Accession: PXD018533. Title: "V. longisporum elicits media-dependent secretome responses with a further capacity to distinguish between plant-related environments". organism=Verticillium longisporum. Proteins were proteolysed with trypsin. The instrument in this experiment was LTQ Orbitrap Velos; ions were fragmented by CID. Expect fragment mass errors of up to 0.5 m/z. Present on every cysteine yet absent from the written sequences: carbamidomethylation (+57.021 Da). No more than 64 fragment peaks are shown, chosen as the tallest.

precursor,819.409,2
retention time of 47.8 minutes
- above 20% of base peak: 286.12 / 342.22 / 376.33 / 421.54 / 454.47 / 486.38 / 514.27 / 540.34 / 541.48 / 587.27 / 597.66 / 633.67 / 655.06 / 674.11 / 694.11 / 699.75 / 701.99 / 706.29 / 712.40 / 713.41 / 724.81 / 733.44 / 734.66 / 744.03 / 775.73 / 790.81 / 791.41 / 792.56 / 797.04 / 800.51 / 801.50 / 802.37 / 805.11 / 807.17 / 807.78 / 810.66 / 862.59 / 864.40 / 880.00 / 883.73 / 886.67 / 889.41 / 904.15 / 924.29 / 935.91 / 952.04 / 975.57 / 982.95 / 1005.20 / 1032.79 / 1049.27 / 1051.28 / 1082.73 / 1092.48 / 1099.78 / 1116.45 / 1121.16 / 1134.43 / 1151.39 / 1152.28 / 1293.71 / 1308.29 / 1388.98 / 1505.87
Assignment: M[+15.9949]TDELGLQFTPELK
Confidence: 90%
Modifications: oxidation on M1
Matched intensity: 13%
Bond coverage: 6 of 13
Measured neutral mass: 1636.803 Da
Assigned peaks: [(486.38, "y4"), (587.27, "y5"), (810.66, "precursor-H2O^2"), (862.59, "y7"), (904.15, "b8"), (975.57, "y8"), (1032.79, "y9"), (1051.28, "b9")]